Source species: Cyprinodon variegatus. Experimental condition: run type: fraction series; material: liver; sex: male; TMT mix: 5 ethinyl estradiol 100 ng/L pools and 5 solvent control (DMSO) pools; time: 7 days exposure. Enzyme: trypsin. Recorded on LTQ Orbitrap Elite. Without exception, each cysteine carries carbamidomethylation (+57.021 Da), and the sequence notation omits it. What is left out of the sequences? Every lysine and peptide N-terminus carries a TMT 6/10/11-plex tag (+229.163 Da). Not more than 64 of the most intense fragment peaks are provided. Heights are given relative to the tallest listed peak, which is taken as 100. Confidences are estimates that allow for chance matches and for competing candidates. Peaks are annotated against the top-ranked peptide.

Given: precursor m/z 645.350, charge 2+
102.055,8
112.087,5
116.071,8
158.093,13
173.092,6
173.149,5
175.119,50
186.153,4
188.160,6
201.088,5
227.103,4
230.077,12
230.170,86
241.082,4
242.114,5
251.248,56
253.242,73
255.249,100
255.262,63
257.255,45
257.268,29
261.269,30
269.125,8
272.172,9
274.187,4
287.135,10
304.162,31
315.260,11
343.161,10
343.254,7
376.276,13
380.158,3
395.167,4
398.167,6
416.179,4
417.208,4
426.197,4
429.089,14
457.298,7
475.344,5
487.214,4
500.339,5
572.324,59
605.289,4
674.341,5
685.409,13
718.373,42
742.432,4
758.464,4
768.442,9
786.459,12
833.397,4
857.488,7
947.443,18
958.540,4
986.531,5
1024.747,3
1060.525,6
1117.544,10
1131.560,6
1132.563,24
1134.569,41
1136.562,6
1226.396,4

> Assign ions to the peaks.
175.119 (y1 +R), 304.162 (y2 +E), 605.289 (y5 +TAE), 718.373 (y6 +L), 833.397 (y7 +D), 417.208 (y7^2), 947.443 (y8 +N), 343.254 (b1 +I), 457.298 (b2 +N), 572.324 (b3 +D), 685.409 (b4 +L), 786.459 (b5 +T), 857.488 (b6 +A), 986.531 (b7 +E), 158.093 (y1-17), 287.135 (y2-17), 416.179 (y3-17), 487.214 (y4-17), 768.442 (b5-18), 315.260 (a1), 758.464 (a5), 958.540 (a7), 343.161 (NDL internal), 102.055 (immonium E), 112.087 (immonium R-17), 230.170 (whole tag)

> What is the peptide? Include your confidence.
INDLTAEER - 0.99

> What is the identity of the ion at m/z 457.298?
The identity of the m/z 457.298 peak is b2: the first 2 residues (IN), charge 1+.

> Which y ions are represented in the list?
y1, y2, y5, y6, y7 and y8.